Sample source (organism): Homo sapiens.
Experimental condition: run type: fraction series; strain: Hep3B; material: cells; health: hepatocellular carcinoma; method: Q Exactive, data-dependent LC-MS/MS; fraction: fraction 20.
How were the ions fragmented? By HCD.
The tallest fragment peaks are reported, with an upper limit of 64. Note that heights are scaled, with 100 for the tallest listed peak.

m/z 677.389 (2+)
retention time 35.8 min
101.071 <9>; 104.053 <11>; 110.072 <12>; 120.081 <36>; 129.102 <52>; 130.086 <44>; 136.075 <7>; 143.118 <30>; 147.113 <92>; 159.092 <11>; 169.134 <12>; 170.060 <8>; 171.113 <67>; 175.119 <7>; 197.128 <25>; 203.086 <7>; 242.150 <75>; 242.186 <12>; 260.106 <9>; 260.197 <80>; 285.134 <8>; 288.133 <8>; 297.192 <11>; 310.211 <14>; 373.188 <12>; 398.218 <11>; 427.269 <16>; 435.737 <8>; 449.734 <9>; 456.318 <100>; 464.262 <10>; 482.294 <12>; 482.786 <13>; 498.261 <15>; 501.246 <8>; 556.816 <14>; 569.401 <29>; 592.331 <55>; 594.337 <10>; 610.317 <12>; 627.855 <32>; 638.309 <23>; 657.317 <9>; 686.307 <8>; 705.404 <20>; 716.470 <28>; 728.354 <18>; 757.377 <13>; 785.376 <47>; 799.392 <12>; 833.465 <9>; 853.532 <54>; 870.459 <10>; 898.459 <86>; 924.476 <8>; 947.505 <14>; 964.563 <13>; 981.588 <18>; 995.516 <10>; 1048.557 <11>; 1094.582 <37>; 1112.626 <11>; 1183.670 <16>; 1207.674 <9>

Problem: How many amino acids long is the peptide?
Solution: The peptide is 12 residues long.

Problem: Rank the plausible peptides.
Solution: VAAMQHFLPVLK, firm, 99%

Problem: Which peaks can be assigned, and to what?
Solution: y1 +K 147.113, y2 +L 260.197, y4 +PV 456.318, y5 +L 569.401, y6 +F 716.470, y7 +H 853.532, y7++ 427.269, y8 +Q 981.588, y9 +M 1112.626, y9++ 556.816, y10 +A 1183.670, y10++ 592.331, y11++ +A 627.855, b2 +VA 171.113, b3 +A 242.150, b4 +M 373.188, b5 +Q 501.246, b6 +H 638.309, b7 +F 785.376, b8 +L 898.459, b8++ 449.734, b9 +P 995.516, b9++ 498.261, b10 +V 1094.582, b11 +L 1207.674, y1-H2O 129.102, y1-NH3 130.086, y2-H2O 242.186, y8-NH3 964.563, y8-NH3++ 482.786, a2 143.118, a6 610.317, a7 757.377, a8 870.459, int(PV-CO) 169.134, int(PV) 197.128, int(AM) 203.086, int(MQ) 260.106, int(HF) 285.134, int(LPV) 310.211, int(HFL) 398.218, imm. Q 101.071, imm. M 104.053, imm. H 110.072, imm. F 120.081

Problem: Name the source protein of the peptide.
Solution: Importin-7 (IPO7, O95373), residues 171 to 182.

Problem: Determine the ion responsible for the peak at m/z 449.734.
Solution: Peak m/z 449.734 -> b8++: the first 8 residues (VAAMQHFL), charge 2+.

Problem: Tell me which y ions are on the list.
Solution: y1, y2, y4, y5, y6, y7, y8, y9, y10 and y11.

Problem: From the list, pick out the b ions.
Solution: b2, b3, b4, b5, b6, b7, b8, b9, b10 and b11.